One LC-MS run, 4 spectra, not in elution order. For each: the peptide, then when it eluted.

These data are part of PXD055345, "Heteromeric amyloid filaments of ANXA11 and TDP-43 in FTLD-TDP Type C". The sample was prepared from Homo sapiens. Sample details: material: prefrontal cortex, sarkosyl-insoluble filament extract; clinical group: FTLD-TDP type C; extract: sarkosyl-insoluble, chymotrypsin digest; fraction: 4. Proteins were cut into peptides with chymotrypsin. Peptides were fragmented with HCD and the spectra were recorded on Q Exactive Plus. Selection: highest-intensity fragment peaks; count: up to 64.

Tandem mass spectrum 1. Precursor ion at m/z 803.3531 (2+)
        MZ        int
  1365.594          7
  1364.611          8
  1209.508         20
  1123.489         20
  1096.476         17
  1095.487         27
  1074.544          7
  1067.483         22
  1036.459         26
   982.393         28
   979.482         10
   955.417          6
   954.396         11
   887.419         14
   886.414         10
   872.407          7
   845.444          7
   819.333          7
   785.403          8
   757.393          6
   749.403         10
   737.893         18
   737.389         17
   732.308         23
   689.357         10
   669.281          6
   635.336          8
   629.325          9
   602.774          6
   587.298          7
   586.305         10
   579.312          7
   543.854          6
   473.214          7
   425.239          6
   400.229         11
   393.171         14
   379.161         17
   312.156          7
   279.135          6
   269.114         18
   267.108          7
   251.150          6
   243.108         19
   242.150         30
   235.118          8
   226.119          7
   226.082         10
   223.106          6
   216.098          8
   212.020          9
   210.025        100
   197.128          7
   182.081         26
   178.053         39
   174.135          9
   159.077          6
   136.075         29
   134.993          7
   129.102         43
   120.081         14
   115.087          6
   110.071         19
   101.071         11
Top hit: GGQRSMDSYLNQSY (99%)
Ions assigned:
imm. Q	101.071
imm. Y	136.075
y1	182.081
b3-NH3	226.082
b3	243.108
y2	269.114
y3-H2O	379.161
b7	732.308
b8	819.333
b9	982.393
b10	1095.487
Eluted at 61.6 min

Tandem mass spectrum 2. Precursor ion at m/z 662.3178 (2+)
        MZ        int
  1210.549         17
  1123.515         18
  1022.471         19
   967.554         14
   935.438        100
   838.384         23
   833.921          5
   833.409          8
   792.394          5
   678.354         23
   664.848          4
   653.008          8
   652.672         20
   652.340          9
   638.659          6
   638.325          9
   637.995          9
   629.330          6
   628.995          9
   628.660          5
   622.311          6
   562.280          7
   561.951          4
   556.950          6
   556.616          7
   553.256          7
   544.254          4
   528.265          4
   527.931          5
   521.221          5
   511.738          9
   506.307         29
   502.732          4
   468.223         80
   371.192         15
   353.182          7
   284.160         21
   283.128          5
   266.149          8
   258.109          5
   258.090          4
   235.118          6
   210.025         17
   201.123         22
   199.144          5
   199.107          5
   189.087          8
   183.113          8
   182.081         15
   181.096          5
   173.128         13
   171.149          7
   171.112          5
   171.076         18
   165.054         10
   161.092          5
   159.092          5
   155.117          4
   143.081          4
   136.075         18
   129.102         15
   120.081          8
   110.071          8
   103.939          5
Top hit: ISTSPC[Carbamidomethyl]GDARIF (99%)
Ions assigned:
imm. F	120.081
internal ST-CO	161.092
internal ST-H2O	171.076
a2	173.128
b2-H2O	183.113
internal ST	189.087
b2	201.123
internal PC[Carbamidomethyl]	258.090
b3-H2O	284.160
b4-H2O	371.192
y8++	468.223
y9-H2O++	502.732
y4	506.307
y9++	511.738
y10-H2O++	553.256
y6	678.354
y7	838.384
y8	935.438
y9	1022.471
y10	1123.515
y11	1210.549
Eluted at 66.6 min

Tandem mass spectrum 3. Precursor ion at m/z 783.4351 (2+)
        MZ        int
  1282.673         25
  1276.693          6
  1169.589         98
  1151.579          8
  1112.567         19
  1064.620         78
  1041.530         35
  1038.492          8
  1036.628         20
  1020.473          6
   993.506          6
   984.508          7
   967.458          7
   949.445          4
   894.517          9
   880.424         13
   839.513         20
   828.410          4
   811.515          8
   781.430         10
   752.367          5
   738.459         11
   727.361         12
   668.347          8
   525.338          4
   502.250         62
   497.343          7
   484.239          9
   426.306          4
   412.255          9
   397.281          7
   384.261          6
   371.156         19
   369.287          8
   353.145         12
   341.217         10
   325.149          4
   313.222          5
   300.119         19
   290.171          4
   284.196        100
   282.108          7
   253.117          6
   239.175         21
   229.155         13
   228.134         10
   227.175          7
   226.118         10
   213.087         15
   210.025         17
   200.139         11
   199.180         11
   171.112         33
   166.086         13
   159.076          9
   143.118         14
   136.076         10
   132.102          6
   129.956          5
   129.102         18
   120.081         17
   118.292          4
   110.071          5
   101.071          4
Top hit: GLLLGAGRTPQPDSAL (99%)
Ions assigned:
imm. Q	101.071
y1	132.102
a2	143.118
internal SA	159.076
b2	171.112
internal LL-CO	199.180
internal PD	213.087
internal PQ	226.118
internal LL	227.175
internal PDS-H2O	282.108
b3	284.196
y3	290.171
internal PDS	300.119
a4	369.287
internal PDSA	371.156
b4	397.281
y5-H2O	484.239
a6	497.343
y5	502.250
b6	525.338
y7	727.361
b8	738.459
a9	811.515
y8	828.410
b9	839.513
y9	984.508
a11	1036.628
y10	1041.530
b11	1064.620
y11	1112.567
y12-H2O	1151.579
y12	1169.589
b13	1276.693
y13	1282.673
Eluted at 85.7 min

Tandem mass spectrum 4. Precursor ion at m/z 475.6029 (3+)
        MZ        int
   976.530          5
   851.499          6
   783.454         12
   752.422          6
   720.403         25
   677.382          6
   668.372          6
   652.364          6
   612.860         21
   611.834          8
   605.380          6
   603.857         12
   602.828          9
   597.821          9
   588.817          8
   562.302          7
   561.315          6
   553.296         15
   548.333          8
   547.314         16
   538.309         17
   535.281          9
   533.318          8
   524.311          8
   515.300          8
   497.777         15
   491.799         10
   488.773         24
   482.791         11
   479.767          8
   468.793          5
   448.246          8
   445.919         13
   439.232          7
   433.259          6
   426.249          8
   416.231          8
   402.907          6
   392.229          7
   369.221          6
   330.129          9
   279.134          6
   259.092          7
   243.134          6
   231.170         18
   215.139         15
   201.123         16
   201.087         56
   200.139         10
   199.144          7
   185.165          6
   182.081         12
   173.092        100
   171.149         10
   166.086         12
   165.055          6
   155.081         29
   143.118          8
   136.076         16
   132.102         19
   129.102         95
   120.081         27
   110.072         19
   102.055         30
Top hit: AEELAKHGMKVVL (99%)
Ions assigned:
imm. E	102.055
imm. H	110.072
y1	132.102
a2	173.092
b2	201.087
y2	231.170
b3	330.129
y7++	392.229
internal GMKV	416.231
y9++	491.799
y10++	548.333
b11-H2O++	588.817
b11++	597.821
y11-H2O++	603.857
y11++	612.860
y12-H2O++	668.372
y12++	677.382
y7	783.454
Eluted at 53.4 min